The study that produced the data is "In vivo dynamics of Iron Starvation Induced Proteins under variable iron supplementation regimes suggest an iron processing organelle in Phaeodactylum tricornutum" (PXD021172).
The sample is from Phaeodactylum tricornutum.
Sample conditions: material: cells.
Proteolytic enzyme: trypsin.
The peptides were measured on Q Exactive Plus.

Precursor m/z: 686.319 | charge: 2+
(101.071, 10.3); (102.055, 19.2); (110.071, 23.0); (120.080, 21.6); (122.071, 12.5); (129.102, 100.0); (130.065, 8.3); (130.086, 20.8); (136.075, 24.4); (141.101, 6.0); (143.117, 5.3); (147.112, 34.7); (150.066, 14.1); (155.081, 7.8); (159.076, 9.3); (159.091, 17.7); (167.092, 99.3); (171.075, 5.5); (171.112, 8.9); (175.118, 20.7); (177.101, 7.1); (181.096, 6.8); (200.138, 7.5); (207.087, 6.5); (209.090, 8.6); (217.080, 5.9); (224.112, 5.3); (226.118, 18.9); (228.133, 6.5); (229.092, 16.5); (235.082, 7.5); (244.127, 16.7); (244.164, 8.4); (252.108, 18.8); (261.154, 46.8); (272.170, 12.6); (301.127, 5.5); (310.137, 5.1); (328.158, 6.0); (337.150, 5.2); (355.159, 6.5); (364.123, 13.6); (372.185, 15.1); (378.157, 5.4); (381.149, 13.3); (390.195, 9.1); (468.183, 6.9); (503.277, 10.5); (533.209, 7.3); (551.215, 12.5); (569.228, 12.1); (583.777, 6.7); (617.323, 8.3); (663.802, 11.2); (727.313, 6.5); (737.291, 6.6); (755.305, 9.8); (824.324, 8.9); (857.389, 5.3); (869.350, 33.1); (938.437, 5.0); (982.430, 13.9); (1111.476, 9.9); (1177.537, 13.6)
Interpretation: [Carbamidomethyl]-HGESTWNLENK - tentative; or H[Carbamidomethyl]GESTWNLENK - speculative
These differ only in where the modification sits.
From protein: Phosphoglycerate mutase (PGAM_6, B7FU06)
Location: 37-47
Protein's organism: Phaeodactylum tricornutum
Precursor neutral mass: 1370.623 Da
Ion assignments (best match): y1-H2O (129.10), a1 (167.09), y2 (261.15), y1 (147.11), b7 (869.35), Imm-H (110.07), y1-NH3 (130.09), Imm-E (102.06), b2 (252.11), Imm-W (159.09), y2-NH3 (244.13), y3-H2O (372.19), b8 (982.43), y10 (1177.54), b3 (381.15), b5-H2O (551.22), b5 (569.23), y4 (503.28), b9 (1111.48), b6 (755.31), y3 (390.20), y5 (617.32), internal-NL-CO (200.14), b4 (468.18), b6-H2O (737.29), internal-NL (228.13), a6 (727.31), internal-ES (217.08), internal-WN (301.13), b6²⁺ (378.16), a2 (224.11)